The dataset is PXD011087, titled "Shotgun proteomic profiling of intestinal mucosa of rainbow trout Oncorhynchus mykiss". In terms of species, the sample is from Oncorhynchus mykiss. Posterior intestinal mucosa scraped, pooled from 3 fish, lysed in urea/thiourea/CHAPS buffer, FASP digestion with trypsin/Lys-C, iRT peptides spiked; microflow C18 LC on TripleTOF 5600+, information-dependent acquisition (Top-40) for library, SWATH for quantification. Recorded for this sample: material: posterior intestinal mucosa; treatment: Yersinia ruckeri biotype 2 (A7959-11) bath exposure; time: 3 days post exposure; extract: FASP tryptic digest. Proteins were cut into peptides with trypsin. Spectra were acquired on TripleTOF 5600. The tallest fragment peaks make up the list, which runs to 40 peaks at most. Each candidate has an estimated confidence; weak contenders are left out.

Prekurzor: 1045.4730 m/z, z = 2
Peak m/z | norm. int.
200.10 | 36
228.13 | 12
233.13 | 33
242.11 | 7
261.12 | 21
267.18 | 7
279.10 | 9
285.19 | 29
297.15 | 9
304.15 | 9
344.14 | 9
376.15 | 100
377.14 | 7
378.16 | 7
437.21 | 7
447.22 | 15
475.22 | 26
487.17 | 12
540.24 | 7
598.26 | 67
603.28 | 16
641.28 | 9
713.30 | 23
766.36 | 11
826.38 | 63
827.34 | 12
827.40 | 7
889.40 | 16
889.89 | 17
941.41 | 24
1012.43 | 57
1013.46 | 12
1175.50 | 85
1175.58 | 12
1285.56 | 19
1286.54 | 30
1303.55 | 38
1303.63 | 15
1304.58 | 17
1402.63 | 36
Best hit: AAGIPYDVQYADIDYMER
Certainty: 0.99
Modified residues: none; Molecular formula: C93H136N22O31S; Explained intensity: 70%; Cleavages seen: 10 of 17; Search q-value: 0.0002; Order not shown by the fragments: A1-G3, P5-D7, Y15-R18
Matched peaks: {"b3": 200.10, "internal-PY": 261.12, "internal-YD": 279.10, "internal-DID": 344.14, "internal-PYD": 376.15, "internal-YDV": 378.16, "internal-PYDV": 475.22, "y4": 598.26, "y5": 713.30, "y6": 826.38, "y14^2": 889.40, "y7": 941.41, "y8": 1012.43, "y9": 1175.50, "y10-18": 1285.56, "y10-17": 1286.54, "y10": 1303.55, "y11": 1402.63}